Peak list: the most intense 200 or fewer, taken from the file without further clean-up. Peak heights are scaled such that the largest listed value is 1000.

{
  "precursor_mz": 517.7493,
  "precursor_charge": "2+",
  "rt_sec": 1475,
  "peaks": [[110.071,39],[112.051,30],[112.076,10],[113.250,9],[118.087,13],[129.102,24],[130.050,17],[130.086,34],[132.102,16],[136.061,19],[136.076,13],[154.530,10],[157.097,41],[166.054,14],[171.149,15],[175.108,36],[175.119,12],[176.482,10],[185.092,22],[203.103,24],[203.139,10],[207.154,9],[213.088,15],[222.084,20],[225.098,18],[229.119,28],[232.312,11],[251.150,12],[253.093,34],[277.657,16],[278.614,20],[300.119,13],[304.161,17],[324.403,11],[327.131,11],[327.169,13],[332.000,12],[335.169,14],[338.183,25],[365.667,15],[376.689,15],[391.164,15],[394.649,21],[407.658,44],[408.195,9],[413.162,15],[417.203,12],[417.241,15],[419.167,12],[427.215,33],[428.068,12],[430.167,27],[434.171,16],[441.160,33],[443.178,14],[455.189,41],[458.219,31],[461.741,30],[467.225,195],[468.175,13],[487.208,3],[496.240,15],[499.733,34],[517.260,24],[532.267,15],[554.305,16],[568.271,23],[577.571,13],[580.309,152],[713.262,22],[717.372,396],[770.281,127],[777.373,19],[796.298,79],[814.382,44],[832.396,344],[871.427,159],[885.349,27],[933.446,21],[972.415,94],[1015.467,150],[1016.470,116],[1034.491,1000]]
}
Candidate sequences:
1. TTDHIERY | 0.99
Modifications: none
Molecular formula: C44H67N13O16
Theoretical neutral mass: 1033.4829 Da
Matched intensity: 58%
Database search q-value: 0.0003
Protein: Probable ATP-dependent RNA helicase DDX60 (DDX60, Q8IY21)
Fragment ions: 1034.491 precursor+, 717.372 y5+, 832.396 y6+, 467.225 y3+, 580.309 y4+, 814.382 y6-H2O+, 455.189 b4+, 110.071 immonium H, 175.108 a2+, 427.215 b7++, 458.219 y7-H2O++, 338.183 y2+, 203.103 b2+, 568.271 b5+, 185.092 b2-H2O+, 933.446 y7+, 300.119 b3-H2O+, 136.076 immonium Y

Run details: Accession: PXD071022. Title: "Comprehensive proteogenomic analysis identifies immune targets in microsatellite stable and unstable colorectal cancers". Sample: Homo sapiens. Sample conditions: material: primary tumor tissue (rectum); clinical group: rectum adenocarcinoma; extract: HLA class I peptides (W6/32 immunoprecipitation). Digestion protocol: none (no protease). These spectra were measured on Orbitrap Ascend.